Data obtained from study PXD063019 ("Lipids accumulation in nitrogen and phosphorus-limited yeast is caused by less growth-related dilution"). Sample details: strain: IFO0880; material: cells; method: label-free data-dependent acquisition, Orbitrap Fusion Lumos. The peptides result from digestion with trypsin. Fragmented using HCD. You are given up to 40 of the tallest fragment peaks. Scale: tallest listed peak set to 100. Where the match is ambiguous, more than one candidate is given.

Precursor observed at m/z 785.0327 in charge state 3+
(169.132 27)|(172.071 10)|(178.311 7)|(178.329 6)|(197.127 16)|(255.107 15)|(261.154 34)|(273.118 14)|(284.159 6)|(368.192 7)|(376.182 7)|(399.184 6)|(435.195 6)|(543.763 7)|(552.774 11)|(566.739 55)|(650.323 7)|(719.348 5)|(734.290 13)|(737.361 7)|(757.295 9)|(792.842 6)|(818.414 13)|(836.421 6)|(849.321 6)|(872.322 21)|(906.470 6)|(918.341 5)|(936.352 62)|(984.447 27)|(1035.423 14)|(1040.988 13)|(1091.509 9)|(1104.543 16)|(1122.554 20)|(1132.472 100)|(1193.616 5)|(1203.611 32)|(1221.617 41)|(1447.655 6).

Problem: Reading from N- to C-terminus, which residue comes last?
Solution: That is lysine (K).

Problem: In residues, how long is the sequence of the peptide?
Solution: The peptide has 22 residues.

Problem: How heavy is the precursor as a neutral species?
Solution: From (m/z − 1.00728) × 3 we get 2352.076 Da.

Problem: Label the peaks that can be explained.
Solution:
| m/z | ion |
|---|---|
| 261.15 | y2+ +NK |
| 376.18 | y3+ +N(+0.98) |
| 734.29 | y6+ +NED |
| 849.32 | y7+ +D |
| 936.35 | y8+ +S |
| 1035.42 | y9+ +V |
| 1132.47 | y10+ +P |
| 566.74 | y10++ |
| 792.84 | y14++ |
| 984.45 | y18++ |
| 1040.99 | y19++ +I |
| 1091.51 | y20++ +T |
| 172.07 | b2+ +GN |
| 273.12 | b3+ +T |
| 906.47 | b9+ |
| 1122.55 | b11+ +ES |
| 1221.62 | b12+ +V |
| 918.34 | y8-H2O+ |
| 255.11 | b3-H2O+ |
| 368.19 | b4-H2O+ |
| 1104.54 | b11-H2O+ |
| 552.77 | b11-H2O++ |
| 1203.61 | b12-H2O+ |
| 1193.62 | a12+ |
| 169.13 | internal VP-CO |
| 197.13 | internal VP |
| 284.16 | internal SVP |
| 399.18 | internal PVSD |

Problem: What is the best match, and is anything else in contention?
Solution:
1. GNTIGNIVHESVPVSDNEDN(+0.98)NK (prob. 90%)